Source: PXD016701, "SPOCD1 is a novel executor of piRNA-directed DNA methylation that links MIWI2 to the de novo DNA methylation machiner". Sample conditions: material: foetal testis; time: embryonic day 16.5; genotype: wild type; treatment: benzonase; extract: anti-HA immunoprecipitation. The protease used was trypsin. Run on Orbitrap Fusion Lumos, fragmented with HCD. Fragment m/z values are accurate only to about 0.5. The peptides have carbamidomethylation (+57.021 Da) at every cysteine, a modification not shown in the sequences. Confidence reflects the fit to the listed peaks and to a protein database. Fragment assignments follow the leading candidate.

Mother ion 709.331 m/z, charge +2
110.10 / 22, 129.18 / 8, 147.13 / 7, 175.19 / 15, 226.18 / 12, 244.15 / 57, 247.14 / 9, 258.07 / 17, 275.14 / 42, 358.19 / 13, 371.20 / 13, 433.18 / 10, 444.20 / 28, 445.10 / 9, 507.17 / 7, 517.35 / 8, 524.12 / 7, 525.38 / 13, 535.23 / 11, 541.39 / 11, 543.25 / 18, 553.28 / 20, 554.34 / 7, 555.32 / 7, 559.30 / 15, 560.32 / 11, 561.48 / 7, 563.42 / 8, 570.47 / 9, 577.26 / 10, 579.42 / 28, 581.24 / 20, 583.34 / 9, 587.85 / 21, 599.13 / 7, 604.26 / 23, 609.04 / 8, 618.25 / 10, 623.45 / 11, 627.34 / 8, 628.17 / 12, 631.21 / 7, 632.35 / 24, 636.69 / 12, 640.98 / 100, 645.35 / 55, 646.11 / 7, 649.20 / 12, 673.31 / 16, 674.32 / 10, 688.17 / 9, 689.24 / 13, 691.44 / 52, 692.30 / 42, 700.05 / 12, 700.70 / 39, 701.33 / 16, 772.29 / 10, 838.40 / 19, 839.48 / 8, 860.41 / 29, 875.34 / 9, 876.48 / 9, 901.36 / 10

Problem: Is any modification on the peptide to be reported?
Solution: Nope.

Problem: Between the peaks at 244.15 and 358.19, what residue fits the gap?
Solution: The gap is 114.04, which matches asparagine (N), residue mass 114.04.

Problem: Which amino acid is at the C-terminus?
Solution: That is lysine (K).

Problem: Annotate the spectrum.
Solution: 147.13 -> y1 +K; 244.15 -> y2 +P; 358.19 -> y3 +N; 543.25 -> y5 +NA; 772.29 -> y7 +ND; 901.36 -> y8 +E; 640.98 -> y11(2+) +HNK; 275.14 -> b2 +HH; 517.35 -> b4 +NK; 875.34 -> b7 +END; 129.18 -> y1-18; 226.18 -> y2-18; 371.20 -> b3-18; 628.17 -> b5-18; 247.14 -> a2; 618.25 -> a5; 700.70 -> precursor-18(2+)

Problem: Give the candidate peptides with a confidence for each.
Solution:
  HHNKENDNANPK, 0.99

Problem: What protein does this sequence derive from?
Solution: Complement C1r-A subcomponent (C1ra, Q8CG16), residues 507 to 518.

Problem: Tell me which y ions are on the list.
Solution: y1, y2, y3, y5, y7, y8 and y11.